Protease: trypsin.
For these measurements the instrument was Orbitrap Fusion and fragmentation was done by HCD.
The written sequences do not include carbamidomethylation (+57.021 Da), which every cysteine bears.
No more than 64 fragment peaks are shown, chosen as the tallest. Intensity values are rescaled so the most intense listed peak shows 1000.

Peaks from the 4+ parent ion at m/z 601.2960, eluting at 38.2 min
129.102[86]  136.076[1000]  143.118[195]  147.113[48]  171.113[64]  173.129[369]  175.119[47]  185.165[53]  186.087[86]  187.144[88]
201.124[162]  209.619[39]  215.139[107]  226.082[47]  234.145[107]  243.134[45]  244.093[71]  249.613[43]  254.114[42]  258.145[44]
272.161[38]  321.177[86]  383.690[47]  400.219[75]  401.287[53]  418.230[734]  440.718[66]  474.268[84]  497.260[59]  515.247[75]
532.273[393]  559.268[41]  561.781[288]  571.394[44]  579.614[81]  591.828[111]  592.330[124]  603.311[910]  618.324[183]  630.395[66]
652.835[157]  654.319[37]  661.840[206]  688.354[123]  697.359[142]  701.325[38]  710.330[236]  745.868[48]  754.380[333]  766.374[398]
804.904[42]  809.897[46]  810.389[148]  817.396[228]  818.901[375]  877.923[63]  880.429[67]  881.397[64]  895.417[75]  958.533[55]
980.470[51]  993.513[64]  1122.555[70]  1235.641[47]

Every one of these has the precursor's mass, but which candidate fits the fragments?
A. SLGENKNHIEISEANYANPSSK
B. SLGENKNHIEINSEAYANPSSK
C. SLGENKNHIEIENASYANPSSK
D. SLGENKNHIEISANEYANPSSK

The answer is SLGENKNHIEISANEYANPSSK, option D. Matched b and y ions: 21 for A, 20 for B, 20 for C and 24 for D.

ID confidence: 99%
Fragment matches: 136.076 immonium Y, 603.311 y6, 418.230 y4, 766.374 y7, 532.273 y5, 818.901 b15^2, 173.129 a2, 754.380 b14^2, 561.781 b10^2, 661.840 b12^2, 143.118 internal LG-CO, 618.324 b11^2, 201.124 b2, 652.835 b12-H2O^2, 810.389 b15-NH3^2, 697.359 b13^2, 688.354 b13-H2O^2, 234.145 y2, 215.139 internal IE-CO, 186.087 internal AN, 129.102 y1-H2O, 321.177 y3, 515.247 y5-NH3, 400.219 y4-H2O, 895.417 y8, 244.093 internal EN, 1122.555 b10, 880.429 b8, 440.718 b8^2, 993.513 b9, 171.113 internal LG, 497.260 b9^2, 745.868 b14-NH3^2, 147.113 y1, 383.690 y7^2, 226.082 internal EN-H2O, 1235.641 b11, 809.897 b15-H2O^2, 243.134 internal IE, 258.145 b3, 209.619 y4^2, 272.161 internal ISA